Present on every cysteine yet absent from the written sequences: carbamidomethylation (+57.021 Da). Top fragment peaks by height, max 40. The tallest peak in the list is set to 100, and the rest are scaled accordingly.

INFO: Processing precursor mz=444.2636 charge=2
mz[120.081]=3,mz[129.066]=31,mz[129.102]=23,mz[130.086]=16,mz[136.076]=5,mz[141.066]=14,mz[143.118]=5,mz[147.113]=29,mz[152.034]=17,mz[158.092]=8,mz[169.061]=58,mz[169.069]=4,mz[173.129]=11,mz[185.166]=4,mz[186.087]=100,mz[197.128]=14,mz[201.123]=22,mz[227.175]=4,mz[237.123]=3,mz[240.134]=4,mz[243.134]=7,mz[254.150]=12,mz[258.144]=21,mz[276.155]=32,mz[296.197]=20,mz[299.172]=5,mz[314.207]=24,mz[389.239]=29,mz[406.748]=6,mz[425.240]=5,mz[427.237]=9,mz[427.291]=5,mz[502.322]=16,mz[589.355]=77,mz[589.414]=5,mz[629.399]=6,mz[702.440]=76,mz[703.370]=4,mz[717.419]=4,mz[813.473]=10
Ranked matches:
#1 GQISLLEK 99%
Modified residues: none; Formula: C39H70N10O13; Calculated mass: 886.5124 Da; Bonds covered: 6 of 7
Fragment annotation: 186.09 b2, 589.36 y5, 702.44 y6, 169.06 b2-NH3, 276.16 y2, 389.24 y3, 147.11 y1, 314.21 internal-ISL, 129.10 y1-H2O, 201.12 internal-IS, 258.14 y2-H2O, 296.20 internal-ISL-H2O, 130.09 y1-NH3, 502.32 y4, 173.13 internal-IS-CO, 813.47 y7-NH3, 158.09 a2, 243.13 internal-LE, 406.75 y7-H2O 2+, 427.29 internal-ISLL, 299.17 b3, 227.18 internal-LL

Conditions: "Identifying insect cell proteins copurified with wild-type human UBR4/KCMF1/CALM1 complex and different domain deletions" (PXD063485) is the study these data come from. Taxon: Trichoplusia ni. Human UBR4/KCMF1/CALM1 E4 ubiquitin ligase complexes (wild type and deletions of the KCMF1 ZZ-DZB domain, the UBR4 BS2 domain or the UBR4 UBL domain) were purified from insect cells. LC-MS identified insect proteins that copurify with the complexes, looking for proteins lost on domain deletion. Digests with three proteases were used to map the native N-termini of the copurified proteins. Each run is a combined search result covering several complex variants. Conditions of this sample: strain: High Five cells; material: purified recombinant human UBR4/KCMF1/CALM1 complex with copurified insect proteins; extract: HisTrap affinity and size-exclusion purification. Protease: trypsin. Instrument: Orbitrap Exploris 480, HCD.